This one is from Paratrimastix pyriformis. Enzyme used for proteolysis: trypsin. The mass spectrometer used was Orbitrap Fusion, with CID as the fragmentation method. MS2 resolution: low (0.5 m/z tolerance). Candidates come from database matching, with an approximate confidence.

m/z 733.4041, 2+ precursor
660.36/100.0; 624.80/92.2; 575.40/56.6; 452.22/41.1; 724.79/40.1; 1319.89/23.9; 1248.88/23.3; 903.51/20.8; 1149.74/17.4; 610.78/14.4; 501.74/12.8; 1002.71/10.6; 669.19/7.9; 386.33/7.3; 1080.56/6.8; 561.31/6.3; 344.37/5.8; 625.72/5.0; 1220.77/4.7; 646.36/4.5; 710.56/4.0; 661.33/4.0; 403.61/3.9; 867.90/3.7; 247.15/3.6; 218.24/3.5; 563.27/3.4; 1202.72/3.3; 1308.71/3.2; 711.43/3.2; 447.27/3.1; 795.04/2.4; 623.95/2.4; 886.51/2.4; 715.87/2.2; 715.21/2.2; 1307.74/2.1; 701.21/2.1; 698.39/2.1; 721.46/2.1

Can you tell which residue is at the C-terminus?
Glutamine, Q.

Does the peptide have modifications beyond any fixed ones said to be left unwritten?
Yes, it bears a TMT 6/10/11-plex tag on the N-terminus.

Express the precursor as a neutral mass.
(m/z − 1.00728) × 2 = 1464.794 Da.

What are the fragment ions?
y2	218.24
y5	563.27
y10	1080.56
b1	386.33
b6	903.51
b6++	452.22
b7	1002.71
b7++	501.74
b8	1149.74
b8++	575.40
b9	1248.88
b9++	624.80
b10	1319.89
y4-NH3	447.27
b6-NH3	886.51
a9	1220.77
b10++ or y6-H2O	660.36
prec-H2O++	724.79

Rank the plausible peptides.
[+229.1629]-RPGFTDVFVAQ [0.99]

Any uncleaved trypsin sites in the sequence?
It has none.